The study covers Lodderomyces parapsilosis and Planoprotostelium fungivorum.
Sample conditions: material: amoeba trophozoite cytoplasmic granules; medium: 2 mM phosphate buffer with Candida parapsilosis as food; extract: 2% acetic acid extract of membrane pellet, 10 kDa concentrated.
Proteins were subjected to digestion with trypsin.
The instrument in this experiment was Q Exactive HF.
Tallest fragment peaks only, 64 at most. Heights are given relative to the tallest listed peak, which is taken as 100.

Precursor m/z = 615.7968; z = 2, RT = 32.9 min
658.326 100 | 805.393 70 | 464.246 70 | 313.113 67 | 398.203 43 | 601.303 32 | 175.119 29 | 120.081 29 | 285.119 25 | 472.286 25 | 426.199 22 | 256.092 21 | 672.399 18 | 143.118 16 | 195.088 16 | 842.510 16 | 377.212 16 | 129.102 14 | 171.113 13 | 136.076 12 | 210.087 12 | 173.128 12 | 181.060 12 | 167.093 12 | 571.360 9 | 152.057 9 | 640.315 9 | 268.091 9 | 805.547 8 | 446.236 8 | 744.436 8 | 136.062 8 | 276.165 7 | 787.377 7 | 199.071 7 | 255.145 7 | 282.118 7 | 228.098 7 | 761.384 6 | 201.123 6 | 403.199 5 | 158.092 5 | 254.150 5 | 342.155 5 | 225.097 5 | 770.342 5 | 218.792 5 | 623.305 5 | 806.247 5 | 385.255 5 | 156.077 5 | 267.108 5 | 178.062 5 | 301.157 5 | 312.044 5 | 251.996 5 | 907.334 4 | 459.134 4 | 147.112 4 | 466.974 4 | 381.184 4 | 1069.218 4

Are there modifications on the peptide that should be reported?
Yes, the following: cyclisation to pyroglutamate on the N-terminus.

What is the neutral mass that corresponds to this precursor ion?
1229.579 Da, i.e. (m/z − 1.00728) × 2.

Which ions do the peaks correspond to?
{"y1": 175.12, "y2": 276.17, "y3": 377.21, "y4": 464.25, "y5": 601.30, "y6": 658.33, "y7": 805.39, "y7²⁺": 403.20, "b2": 199.07, "b3": 256.09, "b4": 313.11, "b5": 426.20, "y1-NH3": 158.09, "y4-H2O": 446.24, "y6-H2O": 640.32, "y7-H2O": 787.38, "b2-H2O": 181.06, "a3": 228.10, "a4": 285.12, "a5": 398.20, "internal GL-CO": 143.12, "internal GH-CO": 167.09, "internal GL": 171.11, "internal GH": 195.09, "internal HS": 225.10, "internal GHS": 282.12, "internal FGH": 342.16, "imm F": 120.08}

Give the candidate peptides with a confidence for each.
{"(-17.03)-QSGGLFGHSTTR": "very high, 99%"}

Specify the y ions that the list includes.
y1, y2, y3, y4, y5, y6 and y7.

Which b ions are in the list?
b2, b3, b4 and b5.

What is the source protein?
Uncharacterized protein (PROFUN_04061, A0A2P6NJD8, Planoprotostelium fungivorum), residues 98 to 109.